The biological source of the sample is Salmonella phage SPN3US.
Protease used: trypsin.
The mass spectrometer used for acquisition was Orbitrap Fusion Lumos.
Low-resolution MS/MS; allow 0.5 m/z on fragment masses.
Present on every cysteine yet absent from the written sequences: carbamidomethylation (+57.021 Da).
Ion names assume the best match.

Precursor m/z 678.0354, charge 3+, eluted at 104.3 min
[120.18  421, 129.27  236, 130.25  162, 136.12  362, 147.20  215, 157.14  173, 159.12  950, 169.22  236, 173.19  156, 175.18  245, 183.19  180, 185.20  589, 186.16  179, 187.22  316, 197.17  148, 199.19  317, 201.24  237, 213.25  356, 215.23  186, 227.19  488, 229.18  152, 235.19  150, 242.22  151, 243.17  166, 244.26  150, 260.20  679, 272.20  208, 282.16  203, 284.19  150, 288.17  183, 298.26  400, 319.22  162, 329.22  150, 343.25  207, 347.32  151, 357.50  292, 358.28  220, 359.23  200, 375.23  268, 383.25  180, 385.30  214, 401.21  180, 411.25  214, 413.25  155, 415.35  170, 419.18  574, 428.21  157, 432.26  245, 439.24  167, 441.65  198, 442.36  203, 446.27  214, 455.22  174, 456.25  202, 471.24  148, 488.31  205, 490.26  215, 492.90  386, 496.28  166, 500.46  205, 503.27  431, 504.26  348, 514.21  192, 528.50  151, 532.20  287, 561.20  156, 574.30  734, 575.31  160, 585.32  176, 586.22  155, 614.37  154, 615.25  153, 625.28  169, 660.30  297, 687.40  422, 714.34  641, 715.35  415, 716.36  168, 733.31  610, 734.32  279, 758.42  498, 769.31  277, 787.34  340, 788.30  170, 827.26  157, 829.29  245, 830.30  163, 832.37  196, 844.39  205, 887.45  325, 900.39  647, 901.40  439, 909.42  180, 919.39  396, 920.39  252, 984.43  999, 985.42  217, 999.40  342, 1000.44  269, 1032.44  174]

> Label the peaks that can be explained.
984.43: y10
159.12: imm(W)
574.30: y6
758.42: y8
503.27: y5
687.40: y7
120.18: imm(F)
492.90: y10²⁺
887.45: y9
432.26: y4
175.18: y1
985.42: y10+i
343.25: b3
844.39: b8-H2O
456.25: b4
585.32: b5-H2O
439.24: b4-NH3
319.22: y3
575.31: y6+i

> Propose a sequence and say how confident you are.
QTLLFSATWPEAIAAISGR (firm)

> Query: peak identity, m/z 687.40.
m/z 687.40 is assigned as y7, that is, the last 7 residues (IAAISGR), charge 1+.

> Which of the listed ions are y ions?
y1, y3, y4, y5, y6, y7, y8, y9 and y10.